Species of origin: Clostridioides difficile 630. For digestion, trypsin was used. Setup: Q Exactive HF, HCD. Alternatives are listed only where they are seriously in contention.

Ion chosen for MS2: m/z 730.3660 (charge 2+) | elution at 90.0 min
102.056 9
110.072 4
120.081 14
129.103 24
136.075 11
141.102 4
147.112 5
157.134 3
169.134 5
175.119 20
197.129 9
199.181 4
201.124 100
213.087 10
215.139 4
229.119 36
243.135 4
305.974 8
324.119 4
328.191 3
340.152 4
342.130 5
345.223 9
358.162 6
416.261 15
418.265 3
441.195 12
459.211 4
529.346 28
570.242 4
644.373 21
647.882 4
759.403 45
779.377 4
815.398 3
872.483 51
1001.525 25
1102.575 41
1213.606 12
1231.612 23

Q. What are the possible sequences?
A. DIETEIDDIAGIR
How sure: 0.99

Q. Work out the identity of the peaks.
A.
| m/z | ion |
|---|---|
| 175.119 | y1 |
| 345.223 | y3 |
| 416.261 | y4 |
| 529.346 | y5 |
| 644.373 | y6 |
| 759.403 | y7 |
| 872.483 | y8 |
| 1001.525 | y9 |
| 1102.575 | y10 |
| 1231.612 | y11 |
| 229.119 | b2 |
| 358.162 | b3 |
| 459.211 | b4 |
| 1213.606 | y11-H2O |
| 340.152 | b3-H2O |
| 441.195 | b4-H2O |
| 570.242 | b5-H2O |
| 201.124 | a2 |
| 215.139 | IE-CO internal |
| 243.135 | IE internal |
| 102.056 | imm(E) |

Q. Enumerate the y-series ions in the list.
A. y1, y3, y4, y5, y6, y7, y8, y9, y10 and y11.

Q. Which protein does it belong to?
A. GTP pyrophosphokinase (CD630_03450, Q18D82), residues 64 to 76.